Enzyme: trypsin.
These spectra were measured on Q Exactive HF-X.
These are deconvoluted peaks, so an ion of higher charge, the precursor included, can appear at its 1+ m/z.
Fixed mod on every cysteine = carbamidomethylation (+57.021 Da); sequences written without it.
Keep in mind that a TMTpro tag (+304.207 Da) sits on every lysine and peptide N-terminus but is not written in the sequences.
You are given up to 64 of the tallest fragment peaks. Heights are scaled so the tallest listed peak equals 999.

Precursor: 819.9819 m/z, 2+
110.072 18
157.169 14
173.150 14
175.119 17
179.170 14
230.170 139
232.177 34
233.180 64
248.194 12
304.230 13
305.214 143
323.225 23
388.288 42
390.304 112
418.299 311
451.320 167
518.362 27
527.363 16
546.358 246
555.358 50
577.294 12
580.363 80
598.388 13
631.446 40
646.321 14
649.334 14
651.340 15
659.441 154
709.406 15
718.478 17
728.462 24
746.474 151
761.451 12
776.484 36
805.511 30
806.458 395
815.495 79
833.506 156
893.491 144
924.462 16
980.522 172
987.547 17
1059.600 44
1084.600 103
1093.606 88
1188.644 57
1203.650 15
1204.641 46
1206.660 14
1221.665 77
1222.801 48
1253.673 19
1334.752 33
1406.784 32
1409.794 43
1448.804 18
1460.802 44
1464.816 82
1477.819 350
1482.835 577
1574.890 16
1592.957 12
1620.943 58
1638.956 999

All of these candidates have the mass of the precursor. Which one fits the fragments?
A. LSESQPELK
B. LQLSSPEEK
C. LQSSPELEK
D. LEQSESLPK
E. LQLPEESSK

Pick B, LQLSSPEEK. Series b and y, matched ions: 4 for A, 15 for B, 8 for C, 4 for D and 8 for E.

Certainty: 99%
Labelled peaks:
mz,ion
1638.956,p
806.458,y4
418.299,b1
546.358,b2
980.522,y6
451.320,y1
833.506,b5
659.441,b3
746.474,b4
893.491,y5
305.214,intact tag
390.304,a1
1093.606,y7
580.363,y2
815.495,b5-H2O
1221.665,y8
1188.644,b8
1204.641,y8-NH3
1059.600,b7
631.446,a3
805.511,a5
518.362,a2
728.462,b4-H2O
718.478,a4
709.406,y3
1203.650,y8-H2O